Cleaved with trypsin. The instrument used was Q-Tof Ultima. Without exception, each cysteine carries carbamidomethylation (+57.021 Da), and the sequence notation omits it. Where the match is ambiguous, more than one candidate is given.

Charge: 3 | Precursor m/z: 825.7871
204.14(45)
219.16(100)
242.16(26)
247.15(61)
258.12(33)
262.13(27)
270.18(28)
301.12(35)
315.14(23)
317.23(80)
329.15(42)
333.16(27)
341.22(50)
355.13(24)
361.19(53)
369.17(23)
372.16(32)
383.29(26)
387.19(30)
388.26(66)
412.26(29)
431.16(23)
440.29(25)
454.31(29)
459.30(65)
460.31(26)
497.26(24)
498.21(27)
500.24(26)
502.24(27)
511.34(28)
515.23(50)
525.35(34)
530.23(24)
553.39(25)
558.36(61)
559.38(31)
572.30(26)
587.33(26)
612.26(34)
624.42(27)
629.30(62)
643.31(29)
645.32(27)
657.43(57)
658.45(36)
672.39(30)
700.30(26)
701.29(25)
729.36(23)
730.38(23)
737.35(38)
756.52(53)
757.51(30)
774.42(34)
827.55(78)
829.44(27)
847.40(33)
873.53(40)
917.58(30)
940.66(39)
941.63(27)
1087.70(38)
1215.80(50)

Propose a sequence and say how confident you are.
1. VFNADAQEAWQKFLAVVVAALGK: 0.99

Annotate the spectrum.
219.16 a2, 317.23 y3, 827.55 y9, 388.26 y4, 459.30 y5, 247.15 b2, 558.36 y6, 657.43 y7, 756.52 y8, 361.19 b3, 341.22 int. VVAA, 1215.80 y12, 515.23 int. QEAW, 204.14 y2, 329.15 int. AQE, 940.66 y10, 1087.70 y11, 301.12 int. NAD, 372.16 int. NADA, 757.51 y8 isotope, 270.18 int. AVV, 333.16 int. FNA, 242.16 int. VAA, 460.31 y5 isotope, 530.23 b5-NH3

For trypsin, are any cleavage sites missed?
1 skipped, after K12.

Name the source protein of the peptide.
Ba1 globin, like (HBE1, A0A671UR14), residues 147 to 169.

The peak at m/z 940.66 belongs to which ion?
You are looking at y10 at m/z 940.66, which corresponds to the last 10 residues (LAVVVAALGK), charge 1+.